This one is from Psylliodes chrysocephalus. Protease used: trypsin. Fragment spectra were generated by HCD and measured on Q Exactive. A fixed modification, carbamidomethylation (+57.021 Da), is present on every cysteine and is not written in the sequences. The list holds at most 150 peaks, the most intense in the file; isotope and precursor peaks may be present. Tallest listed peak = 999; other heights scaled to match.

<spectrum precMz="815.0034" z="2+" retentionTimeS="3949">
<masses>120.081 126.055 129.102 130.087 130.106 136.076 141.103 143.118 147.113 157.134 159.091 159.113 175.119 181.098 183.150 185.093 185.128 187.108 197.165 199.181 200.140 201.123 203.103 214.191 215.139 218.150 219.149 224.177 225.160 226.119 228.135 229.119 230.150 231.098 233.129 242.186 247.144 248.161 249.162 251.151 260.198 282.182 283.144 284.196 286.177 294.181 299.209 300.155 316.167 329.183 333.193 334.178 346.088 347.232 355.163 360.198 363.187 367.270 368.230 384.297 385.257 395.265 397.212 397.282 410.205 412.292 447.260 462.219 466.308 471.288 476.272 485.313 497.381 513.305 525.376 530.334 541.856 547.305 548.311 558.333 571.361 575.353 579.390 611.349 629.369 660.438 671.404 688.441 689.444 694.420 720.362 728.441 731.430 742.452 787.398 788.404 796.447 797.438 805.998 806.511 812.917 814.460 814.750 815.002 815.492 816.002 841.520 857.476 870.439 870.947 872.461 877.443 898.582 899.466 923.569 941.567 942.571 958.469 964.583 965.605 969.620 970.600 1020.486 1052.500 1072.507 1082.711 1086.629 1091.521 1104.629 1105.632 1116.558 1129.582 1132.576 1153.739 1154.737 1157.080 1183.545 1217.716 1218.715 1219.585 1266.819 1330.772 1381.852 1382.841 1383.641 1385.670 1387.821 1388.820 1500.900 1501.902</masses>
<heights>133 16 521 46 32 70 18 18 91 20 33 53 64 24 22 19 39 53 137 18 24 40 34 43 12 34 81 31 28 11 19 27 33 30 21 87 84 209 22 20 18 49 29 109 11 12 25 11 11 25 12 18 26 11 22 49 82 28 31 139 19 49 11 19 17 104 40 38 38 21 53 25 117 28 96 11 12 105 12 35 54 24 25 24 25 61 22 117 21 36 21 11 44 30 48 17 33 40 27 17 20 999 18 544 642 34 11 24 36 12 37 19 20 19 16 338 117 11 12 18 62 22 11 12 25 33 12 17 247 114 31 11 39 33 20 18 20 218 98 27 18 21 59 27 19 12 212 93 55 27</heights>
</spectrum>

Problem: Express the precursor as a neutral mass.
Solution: In daltons, 1627.992, from (m/z − 1.00728) × 2.

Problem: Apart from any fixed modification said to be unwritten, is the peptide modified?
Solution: No modifications to list.

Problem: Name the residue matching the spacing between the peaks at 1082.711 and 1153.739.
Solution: The gap comes to 71.028. The residue that fits is alanine (A), residue mass 71.037.

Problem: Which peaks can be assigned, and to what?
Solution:
mz,ion
147.113,y1 +K
248.161,y2 +T
363.187,y3 +D
476.272,y4 +L
547.305,y5 +A
731.430,y7 +AI
941.567,y9 +PL
471.288,y9 2+
1104.629,y10 +Y
1217.716,y11 +I
1387.821,y13 +GI
694.420,y13 2+
1500.900,y14 +I
242.186,b2 +KI
299.209,b3 +G
412.292,b4 +I
525.376,b5 +I
688.441,b6 +Y
898.582,b8 +PL
969.620,b9 +A
485.313,b9 2+
1082.711,b10 +I
541.856,b10 2+
1153.739,b11 +A
1266.819,b12 +L
1381.852,b13 +D
129.102,y1-H2O
130.087,y1-NH3
230.150,y2-H2O
923.569,y9-H2O
1086.629,y10-H2O
742.452,y14-NH3 2+
224.177,b2-H2O
225.160,b2-NH3
282.182,b3-NH3
395.265,b4-NH3
214.191,a2
384.297,a4
497.381,a5
805.998,parent-H2O 2+
815.002,parent 2+
157.134,internal LA-CO
185.128,internal LA
201.123,internal LD-CO
229.119,internal LD
284.196,internal IGI
300.155,internal ALD
397.282,internal IGII
447.260,internal GIIY
579.390,internal PLAIAL
136.076,immonium Y
130.106,y1-H2O 13C
249.162,y2 13C
548.311,y5 13C
689.444,b6 13C
942.571,y9 13C
1105.632,y10 13C
1154.737,b11 13C
1218.715,y11 13C
1388.820,y13 13C
1501.902,y14 13C

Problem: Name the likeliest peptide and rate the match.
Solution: KIGIIYPLAIALDTK
Confidence: 0.99